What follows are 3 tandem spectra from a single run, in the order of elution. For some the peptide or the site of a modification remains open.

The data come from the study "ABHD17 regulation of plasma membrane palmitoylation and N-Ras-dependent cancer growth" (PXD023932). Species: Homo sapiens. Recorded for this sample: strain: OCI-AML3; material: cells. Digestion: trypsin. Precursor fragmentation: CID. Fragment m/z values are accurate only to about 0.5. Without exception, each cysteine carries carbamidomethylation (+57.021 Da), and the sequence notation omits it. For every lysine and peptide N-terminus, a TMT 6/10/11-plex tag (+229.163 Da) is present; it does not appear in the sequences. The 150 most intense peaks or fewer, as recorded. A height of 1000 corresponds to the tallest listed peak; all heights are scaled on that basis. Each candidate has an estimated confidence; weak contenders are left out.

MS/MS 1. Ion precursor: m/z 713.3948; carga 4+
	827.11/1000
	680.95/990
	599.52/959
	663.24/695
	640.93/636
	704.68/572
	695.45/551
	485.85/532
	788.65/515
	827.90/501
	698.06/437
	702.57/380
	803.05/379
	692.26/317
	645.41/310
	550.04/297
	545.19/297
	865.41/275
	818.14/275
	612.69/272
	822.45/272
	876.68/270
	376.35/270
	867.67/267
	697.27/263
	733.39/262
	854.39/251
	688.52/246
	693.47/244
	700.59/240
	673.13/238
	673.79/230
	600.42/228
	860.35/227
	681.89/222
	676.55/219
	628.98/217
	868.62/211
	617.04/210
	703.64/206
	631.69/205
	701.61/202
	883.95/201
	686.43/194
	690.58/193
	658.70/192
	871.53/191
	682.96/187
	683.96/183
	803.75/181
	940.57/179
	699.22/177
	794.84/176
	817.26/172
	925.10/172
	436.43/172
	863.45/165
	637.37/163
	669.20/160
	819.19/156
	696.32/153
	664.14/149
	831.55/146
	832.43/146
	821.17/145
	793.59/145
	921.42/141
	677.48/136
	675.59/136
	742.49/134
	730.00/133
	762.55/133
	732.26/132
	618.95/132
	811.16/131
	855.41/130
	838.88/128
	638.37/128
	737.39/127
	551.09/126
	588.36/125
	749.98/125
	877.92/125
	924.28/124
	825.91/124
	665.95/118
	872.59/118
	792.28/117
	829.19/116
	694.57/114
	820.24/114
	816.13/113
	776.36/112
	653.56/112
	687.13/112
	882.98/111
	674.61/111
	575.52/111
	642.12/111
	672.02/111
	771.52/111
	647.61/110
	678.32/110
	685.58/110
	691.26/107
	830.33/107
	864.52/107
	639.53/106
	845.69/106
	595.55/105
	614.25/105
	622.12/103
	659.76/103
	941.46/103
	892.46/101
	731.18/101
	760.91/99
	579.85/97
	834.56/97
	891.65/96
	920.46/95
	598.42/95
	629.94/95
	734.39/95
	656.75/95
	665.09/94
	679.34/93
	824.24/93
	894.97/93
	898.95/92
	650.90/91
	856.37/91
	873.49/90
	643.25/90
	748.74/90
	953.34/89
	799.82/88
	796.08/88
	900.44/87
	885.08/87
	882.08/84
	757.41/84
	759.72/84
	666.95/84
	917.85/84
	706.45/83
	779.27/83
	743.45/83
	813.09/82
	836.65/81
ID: SPTGAVEVQVPEDPVVALVGTDATLR with an M+1 precursor - toss-up
Peak identities:
m/z 733.39: y(7)
m/z 734.39: y(7) M+1
m/z 742.49: b(6)
m/z 743.45: b(6) M+1
m/z 827.11: y(16)^2
m/z 871.53: b(7)
m/z 872.59: b(7) M+1

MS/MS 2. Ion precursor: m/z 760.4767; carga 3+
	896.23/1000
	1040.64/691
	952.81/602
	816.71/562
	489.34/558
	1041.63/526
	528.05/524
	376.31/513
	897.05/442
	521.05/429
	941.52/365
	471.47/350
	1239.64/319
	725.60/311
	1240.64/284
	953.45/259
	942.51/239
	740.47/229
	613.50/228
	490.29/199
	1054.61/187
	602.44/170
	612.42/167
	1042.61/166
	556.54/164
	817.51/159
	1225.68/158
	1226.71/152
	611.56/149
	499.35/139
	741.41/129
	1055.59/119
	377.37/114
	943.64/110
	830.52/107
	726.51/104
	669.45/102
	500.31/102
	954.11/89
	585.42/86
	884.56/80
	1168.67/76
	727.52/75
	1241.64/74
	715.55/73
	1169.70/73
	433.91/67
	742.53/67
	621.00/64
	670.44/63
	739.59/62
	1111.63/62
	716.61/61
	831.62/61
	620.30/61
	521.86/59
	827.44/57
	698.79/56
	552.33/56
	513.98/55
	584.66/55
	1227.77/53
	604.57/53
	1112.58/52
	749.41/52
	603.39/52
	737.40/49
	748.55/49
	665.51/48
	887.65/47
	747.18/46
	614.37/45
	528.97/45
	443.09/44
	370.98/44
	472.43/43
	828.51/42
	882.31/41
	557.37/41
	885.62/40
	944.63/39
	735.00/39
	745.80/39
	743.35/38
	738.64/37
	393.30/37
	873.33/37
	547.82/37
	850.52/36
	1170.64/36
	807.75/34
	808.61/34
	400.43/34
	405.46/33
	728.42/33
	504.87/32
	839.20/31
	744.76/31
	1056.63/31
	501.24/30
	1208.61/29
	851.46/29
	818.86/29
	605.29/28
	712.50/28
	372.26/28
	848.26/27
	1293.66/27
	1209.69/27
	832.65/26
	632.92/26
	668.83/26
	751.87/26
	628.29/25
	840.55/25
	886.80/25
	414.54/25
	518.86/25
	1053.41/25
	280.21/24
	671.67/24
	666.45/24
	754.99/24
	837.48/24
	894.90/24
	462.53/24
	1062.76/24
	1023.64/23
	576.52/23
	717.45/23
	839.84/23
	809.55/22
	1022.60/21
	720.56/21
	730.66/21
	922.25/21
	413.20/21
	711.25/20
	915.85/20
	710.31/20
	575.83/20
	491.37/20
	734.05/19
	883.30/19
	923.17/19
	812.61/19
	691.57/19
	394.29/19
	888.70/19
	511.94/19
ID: VAVLGASGGIGQPLS(fo)LLLK - very likely
Mods: formylation on S15; Chemical formula: C99[13C]8H185N23[15N]2O28; Monoisotopic mass: 2278.4030 Da; Explained intensity: 65%
Peak identities:
m/z 372.26: a(2)
m/z 376.31: y(1)
m/z 377.37: y(1) M+1
m/z 471.47: b(9)^2
m/z 489.34: y(2)
m/z 490.29: y(2) M+1
m/z 499.35: b(3)
m/z 521.05: y(7)^2
m/z 528.05: b(10)^2
m/z 556.54: b(11)^2
m/z 585.42: y(3)-NH3
m/z 602.44: y(3)
m/z 603.39: y(3) M+1
m/z 611.56: b(12)-H2O^2
m/z 612.42: b(4)
m/z 613.50: y(9)^2
m/z 669.45: b(5)
m/z 715.55: y(4)
m/z 725.60: b(14)^2
m/z 740.47: b(6)
m/z 741.41: b(6) M+1
m/z 827.44: b(7)
m/z 830.52: y(5)
m/z 831.62: y(5) M+1
m/z 884.56: b(8)
m/z 885.62: b(8) M+1
m/z 896.23: b(17)^2
m/z 941.52: b(9)
m/z 942.51: b(9) M+1
m/z 943.64: y(6)
m/z 944.63: y(6) M+1
m/z 952.81: b(18)^2
m/z 1040.64: y(7)
m/z 1041.63: y(7) M+1
m/z 1054.61: b(10)
m/z 1055.59: b(10) M+1
m/z 1111.63: b(11)
m/z 1112.58: b(11) M+1
m/z 1168.67: y(8)
m/z 1225.68: y(9)
m/z 1226.71: y(9) M+1
m/z 1239.64: b(12)
m/z 1240.64: b(12) M+1

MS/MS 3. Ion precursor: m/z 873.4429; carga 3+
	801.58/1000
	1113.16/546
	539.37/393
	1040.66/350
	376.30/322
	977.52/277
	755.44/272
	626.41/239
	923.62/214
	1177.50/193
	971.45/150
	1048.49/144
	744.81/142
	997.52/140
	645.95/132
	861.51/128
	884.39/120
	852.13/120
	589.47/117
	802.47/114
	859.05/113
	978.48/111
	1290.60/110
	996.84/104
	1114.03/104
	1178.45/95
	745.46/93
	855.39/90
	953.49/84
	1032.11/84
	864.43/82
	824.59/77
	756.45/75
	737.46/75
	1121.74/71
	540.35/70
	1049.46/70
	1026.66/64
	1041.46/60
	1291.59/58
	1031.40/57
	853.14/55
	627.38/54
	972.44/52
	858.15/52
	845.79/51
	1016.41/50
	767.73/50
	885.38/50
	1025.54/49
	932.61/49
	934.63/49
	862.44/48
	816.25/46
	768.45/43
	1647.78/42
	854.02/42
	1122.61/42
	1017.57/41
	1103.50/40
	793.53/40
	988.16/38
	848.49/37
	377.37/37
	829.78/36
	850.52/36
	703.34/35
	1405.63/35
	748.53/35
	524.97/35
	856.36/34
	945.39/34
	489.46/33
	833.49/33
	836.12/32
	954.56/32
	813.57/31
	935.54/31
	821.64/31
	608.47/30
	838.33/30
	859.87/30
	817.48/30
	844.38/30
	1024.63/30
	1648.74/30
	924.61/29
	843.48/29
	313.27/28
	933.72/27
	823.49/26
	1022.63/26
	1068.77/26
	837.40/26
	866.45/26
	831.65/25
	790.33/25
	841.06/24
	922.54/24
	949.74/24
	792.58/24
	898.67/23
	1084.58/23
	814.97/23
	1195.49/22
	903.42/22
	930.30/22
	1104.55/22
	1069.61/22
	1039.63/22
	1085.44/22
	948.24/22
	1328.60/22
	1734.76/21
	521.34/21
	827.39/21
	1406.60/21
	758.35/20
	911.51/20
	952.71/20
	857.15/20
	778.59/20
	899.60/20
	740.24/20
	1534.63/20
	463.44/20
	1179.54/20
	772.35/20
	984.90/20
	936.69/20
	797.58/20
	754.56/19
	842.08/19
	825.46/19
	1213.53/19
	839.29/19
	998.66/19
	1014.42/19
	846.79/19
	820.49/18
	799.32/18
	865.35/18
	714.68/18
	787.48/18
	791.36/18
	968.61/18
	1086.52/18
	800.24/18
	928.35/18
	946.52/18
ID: TAFDEAIAELDT(fo)LSEESYK - very likely
Mods: formylation on T12; Chemical formula: C110[13C]8H182N22[15N]2O42; Monoisotopic mass: 2617.3053 Da; Explained intensity: 49%
Peak identities:
m/z 376.30: y(1)
m/z 377.37: y(1) M+1
m/z 539.37: y(2)
m/z 540.35: y(2) M+1
m/z 589.47: b(9)^2
m/z 626.41: y(3)
m/z 627.38: y(3) M+1
m/z 645.95: b(10)^2
m/z 703.34: b(11)^2
m/z 755.44: y(4)
m/z 756.45: y(4) M+1
m/z 859.05: b(14)-H2O^2
m/z 864.43: b(6)
m/z 865.35: b(6) M+1
m/z 866.45: y(5)-H2O
m/z 884.39: y(5)
m/z 885.38: y(5) M+1
m/z 923.62: b(15)-H2O^2
m/z 953.49: y(6)-H2O
m/z 954.56: y(6)-H2O M+1
m/z 971.45: y(6)
m/z 972.44: y(6) M+1
m/z 977.52: b(7)
m/z 978.48: b(7) M+1
m/z 996.84: b(16)^2
m/z 1040.66: b(17)^2
m/z 1048.49: b(8)
m/z 1049.46: b(8) M+1
m/z 1084.58: y(7)
m/z 1113.16: b(18)-H2O^2
m/z 1177.50: b(9)
m/z 1178.45: b(9) M+1
m/z 1290.60: b(10)
m/z 1291.59: b(10) M+1
m/z 1328.60: y(9)
m/z 1405.63: b(11)
m/z 1406.60: b(11) M+1
m/z 1647.78: b(13)
m/z 1648.74: b(13) M+1
m/z 1734.76: b(14)